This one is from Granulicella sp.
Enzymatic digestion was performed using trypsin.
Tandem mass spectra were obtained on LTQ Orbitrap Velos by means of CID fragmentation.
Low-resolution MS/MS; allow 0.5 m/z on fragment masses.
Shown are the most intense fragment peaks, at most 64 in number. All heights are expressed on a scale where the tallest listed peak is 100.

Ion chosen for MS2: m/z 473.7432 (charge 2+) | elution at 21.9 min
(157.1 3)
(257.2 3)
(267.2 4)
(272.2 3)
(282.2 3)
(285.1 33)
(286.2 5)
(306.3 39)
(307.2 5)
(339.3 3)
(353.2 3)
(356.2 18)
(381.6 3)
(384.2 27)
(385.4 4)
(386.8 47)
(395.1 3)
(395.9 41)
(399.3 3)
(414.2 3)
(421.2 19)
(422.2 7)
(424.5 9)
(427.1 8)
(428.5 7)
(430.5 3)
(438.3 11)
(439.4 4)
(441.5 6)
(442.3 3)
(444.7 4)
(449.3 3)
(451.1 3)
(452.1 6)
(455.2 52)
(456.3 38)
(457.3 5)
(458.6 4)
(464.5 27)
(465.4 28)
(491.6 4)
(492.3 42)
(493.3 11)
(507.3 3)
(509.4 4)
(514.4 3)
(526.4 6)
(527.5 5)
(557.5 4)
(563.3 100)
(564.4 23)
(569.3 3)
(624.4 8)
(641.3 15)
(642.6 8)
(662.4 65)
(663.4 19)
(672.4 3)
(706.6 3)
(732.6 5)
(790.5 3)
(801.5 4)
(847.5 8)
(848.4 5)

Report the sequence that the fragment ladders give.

The precursor appears at m/z 473.7432 with charge 2+; its neutral mass is 945.472 Da.

With water plus a proton (19.018) as the starting point, the y ladder from the C-terminus reads:
y2 306.3: +287.3 = a gap that may be M + R, or T + W (this step gives no order)
y3 421.2: +114.9 = D
y4 492.3: +71.1 = A
y5 563.3: +71.0 = A
y6 662.4: +99.1 = V
y7 790.5: +128.1 = K/Q
y8 847.5: +57.0 = G
What is left from the last y ion to MH+: 99.0 = V

Series: b; read from: N-terminus; start: a proton (1.007):
b ion 285.1: +284.1 = a gap that may be F + H, or H + M(+15.99), or K/Q + R (this step gives no order)
b ion 384.2: +99.1 = V
b ion 455.2: +71.0 = A
b ion 526.4: +71.2 = A
b ion 641.3: +114.9 = D
Delta (MH+ - H2O - last b): 287.2 = a gap that may be M + R, or T + W (this step gives no order)

From these steps alone: VG(K/Q)VAAD(287.3 Da).

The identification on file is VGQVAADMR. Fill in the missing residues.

MR weighs 287.142, for the gap of 287.3.
Calculated mass 945.470 Da; observed 945.472 Da.

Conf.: very strong
Annotation: 306.3 [y2], 421.2 [y3], 492.3 [y4], 563.3 [y5], 662.4 [y6], 790.5 [y7], 395.9 [y7²⁺], 847.5 [y8], 424.5 [y8²⁺], 285.1 [b3], 384.2 [b4], 455.2 [b5], 526.4 [b6], 641.3 [b7], 267.2 [b3-H2O], 438.3 [b5-NH3], 509.4 [b6-NH3], 624.4 [b7-NH3], 257.2 [a3], 464.5 [prec-H2O²⁺], 385.4 [b4 isotope], 422.2 [y3 isotope], 439.4 [b5-NH3 isotope], 493.3 [y4 isotope], 564.4 [y5 isotope], 663.4 [y6 isotope], 848.4 [y8 isotope]